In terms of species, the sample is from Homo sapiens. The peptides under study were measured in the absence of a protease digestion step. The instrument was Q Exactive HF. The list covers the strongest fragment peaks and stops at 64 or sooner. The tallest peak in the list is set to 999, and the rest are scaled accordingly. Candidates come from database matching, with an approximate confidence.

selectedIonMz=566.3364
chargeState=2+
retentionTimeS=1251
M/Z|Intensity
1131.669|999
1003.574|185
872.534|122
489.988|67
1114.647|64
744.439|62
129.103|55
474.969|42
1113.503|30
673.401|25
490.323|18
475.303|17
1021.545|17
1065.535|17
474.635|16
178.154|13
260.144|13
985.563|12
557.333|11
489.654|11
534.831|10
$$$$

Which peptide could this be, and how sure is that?
KMKAIQREK
Estimated confidence: 99%

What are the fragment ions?
y1-H2O (129.103) | b2 (260.144) | precursor-H2O(2+) (557.333) | y5 (673.401) | y6 (744.439) | y7 (872.534) | b8 (985.563) | y8 (1003.574) | precursor (1131.669)

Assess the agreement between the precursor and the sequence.
The m/z should be 566.3370 in theory, so the error is -1.0 ppm.

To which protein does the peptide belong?
Epithelial-stromal interaction protein 1 (EPSTI1, Q96J88), residues 155 to 163.

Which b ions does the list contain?
b2 and b8.

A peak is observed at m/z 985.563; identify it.
Peak at m/z 985.563, assigned b8: the first 8 residues (KMKAIQRE), charge 1+.